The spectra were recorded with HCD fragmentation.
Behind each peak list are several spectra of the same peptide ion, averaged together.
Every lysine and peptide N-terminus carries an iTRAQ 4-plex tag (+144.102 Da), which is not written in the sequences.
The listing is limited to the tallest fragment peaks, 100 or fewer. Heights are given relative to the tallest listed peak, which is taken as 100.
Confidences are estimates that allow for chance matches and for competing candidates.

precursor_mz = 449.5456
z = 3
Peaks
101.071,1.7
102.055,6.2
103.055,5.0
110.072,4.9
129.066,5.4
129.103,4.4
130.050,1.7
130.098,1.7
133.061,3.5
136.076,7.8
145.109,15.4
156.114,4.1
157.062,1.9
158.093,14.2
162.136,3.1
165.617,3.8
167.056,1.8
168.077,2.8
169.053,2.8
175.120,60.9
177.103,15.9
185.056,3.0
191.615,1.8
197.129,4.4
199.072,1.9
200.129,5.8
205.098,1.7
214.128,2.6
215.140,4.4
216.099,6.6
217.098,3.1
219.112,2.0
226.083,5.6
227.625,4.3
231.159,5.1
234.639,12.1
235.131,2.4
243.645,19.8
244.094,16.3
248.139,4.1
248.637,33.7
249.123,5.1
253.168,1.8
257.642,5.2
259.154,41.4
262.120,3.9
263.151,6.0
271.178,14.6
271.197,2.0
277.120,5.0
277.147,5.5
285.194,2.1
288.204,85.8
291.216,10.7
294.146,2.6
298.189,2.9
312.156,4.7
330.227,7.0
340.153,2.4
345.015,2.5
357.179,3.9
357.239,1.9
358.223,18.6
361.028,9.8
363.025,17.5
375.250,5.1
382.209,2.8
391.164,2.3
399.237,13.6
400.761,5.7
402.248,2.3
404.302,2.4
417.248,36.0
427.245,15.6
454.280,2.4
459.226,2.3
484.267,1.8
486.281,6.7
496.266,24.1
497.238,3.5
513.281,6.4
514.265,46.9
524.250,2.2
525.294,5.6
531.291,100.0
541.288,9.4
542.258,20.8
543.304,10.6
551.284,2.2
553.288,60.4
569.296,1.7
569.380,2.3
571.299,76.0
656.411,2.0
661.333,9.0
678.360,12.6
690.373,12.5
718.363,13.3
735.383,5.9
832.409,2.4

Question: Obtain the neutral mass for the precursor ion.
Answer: The m/z less the proton mass (1.00728), all multiplied by 3, is 1345.615 Da.

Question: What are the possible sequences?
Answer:
  NVS[Phospho]SGFNEIR (85%)
  NVSS[Phospho]GFNEIR (15%)
Same sequence; the site is what is uncertain.

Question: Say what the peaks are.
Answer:
  175.12 y1
  288.20 y2
  417.25 y3
  531.29 y4
  678.36 y5
  735.38 y6
  259.15 b1
  358.22 b2
  158.09 y1-NH3
  271.18 y2-NH3
  399.24 y3-H2O
  513.28 y4-H2O
  661.33 y5-NH3
  427.25 b3-H3PO4
  571.30 b5-H3PO4
  718.36 b6-H3PO4
  832.41 b7-H3PO4
  231.16 a1
  330.23 a2
  177.10 internal GF-CO
  205.10 internal GF
  216.10 internal NE-CO
  226.08 internal NE-H2O
  244.09 internal NE
  262.12 internal FN
  357.18 internal NEI
  391.16 internal FNE
  102.06 immonium E
  145.11 cleaved tag

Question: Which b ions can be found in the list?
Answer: b1 and b2.

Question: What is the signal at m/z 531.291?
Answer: It is y4 at m/z 531.291: the last 4 residues (NEIR), charge 1+.

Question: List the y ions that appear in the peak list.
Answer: y1, y2, y3, y4, y5 and y6.